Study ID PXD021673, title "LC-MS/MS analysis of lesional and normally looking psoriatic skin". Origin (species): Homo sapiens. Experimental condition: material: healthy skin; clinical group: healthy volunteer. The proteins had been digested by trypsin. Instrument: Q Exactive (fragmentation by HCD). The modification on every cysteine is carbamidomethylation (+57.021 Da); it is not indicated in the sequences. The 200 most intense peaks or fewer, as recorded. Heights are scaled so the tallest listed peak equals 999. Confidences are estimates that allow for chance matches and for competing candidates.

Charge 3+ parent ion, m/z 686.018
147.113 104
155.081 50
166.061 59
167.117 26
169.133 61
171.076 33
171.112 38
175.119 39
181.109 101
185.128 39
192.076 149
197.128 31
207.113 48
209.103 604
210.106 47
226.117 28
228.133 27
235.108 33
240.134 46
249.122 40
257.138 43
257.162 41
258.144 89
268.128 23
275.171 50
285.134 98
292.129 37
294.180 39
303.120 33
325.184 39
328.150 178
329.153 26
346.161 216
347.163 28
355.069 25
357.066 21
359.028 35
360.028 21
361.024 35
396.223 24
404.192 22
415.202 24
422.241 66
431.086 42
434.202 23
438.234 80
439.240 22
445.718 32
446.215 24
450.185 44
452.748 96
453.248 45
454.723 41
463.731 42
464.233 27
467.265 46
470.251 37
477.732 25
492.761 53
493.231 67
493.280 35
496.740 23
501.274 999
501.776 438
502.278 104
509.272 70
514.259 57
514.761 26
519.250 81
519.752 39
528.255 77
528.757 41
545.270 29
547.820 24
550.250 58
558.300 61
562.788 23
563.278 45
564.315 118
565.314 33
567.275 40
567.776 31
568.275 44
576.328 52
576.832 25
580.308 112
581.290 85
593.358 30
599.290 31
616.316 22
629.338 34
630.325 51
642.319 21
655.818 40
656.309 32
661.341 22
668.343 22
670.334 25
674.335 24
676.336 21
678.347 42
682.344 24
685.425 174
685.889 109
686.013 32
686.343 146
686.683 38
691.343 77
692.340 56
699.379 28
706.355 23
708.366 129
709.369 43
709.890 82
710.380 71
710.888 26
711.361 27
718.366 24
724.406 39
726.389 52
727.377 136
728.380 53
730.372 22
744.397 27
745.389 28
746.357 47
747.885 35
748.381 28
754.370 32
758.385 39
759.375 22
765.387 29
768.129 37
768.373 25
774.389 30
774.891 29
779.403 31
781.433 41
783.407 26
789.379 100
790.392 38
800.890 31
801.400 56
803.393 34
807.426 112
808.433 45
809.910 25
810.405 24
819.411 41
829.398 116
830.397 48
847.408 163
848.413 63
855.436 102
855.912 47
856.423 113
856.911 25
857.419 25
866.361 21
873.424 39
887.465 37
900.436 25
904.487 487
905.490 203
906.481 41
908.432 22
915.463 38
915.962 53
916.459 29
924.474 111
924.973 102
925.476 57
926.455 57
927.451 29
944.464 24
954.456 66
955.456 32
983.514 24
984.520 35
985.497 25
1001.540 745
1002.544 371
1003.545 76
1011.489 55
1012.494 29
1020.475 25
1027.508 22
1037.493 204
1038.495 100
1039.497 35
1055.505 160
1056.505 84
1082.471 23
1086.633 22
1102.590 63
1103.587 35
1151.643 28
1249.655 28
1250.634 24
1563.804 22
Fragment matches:
mz,ion
147.113,y1
169.133,internal-PV-CO
181.109,a2
197.128,internal-PV
207.113,internal-AY-CO
209.103,b2
210.106,b2 iso1
228.133,internal-VQ
235.108,internal-AY
249.122,internal-FT
257.138,internal-HF-CO
257.162,y2-H2O
258.144,y2-NH3
275.171,y2
285.134,internal-HF
292.129,internal-YQ
294.180,internal-PPV
325.184,internal-PVQ
328.150,b3-H2O
329.153,b3-H2O iso1
346.161,b3
347.163,b3 iso1
396.223,internal-PVQA
422.241,internal-PPVQ
434.202,internal-QAAY
438.234,y3
439.240,y3 iso1
452.748,y8++
453.248,y8++ iso1
470.251,internal-HFGK
477.732,b8++
492.761,y9-NH3++
493.231,b4
493.280,internal-PPVQA
501.274,y9++
501.776,y9++ iso1
502.278,y9++ iso2
509.272,y4
519.250,b9-H2O++
519.752,b9-H2O++ iso1
528.255,b9++
528.757,b9++ iso1
550.250,b5
563.278,y5-NH3
564.315,internal-PPVQAA
565.314,internal-PPVQAA iso1
580.308,y5
630.325,internal-PVQAAY
678.347,b6
686.013,precursor+++
691.343,y6-NH3
692.340,y6-NH3 iso1
708.366,y6
709.369,y6 iso1
745.389,y13-NH3++
765.387,b14-H2O++
774.389,b14++
774.891,b14++ iso1
789.379,b7-H2O
801.400,b15-NH3++
809.910,b15++
810.405,b15++ iso1
887.465,y8-NH3
904.487,y8
905.490,y8 iso1
915.463,y16-H2O++
915.962,y16-NH3++
916.459,y16-NH3++ iso1
924.474,y16++
924.973,y16++ iso1
925.476,y16++ iso2
954.456,b8
955.456,b8 iso1
984.520,y9-NH3
1001.540,y9
1002.544,y9 iso1
1003.545,y9 iso2
1027.508,a9
1037.493,b9-H2O
1038.495,b9-H2O iso1
1039.497,b9-H2O iso2
1055.505,b9
1056.505,b9 iso1
1102.590,y10
1103.587,y10 iso1
1249.655,y11
1563.804,y14
ID: AHHFGKEFTPPVQAAYQK (prob. 99%)
Calculated monoisotopic mass: 2055.0326 Da
Matched intensity: 64%
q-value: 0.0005
Source protein: Hemoglobin subunit beta (HBB, P68871)
Order not shown by the fragments: A1-H2, P11-V12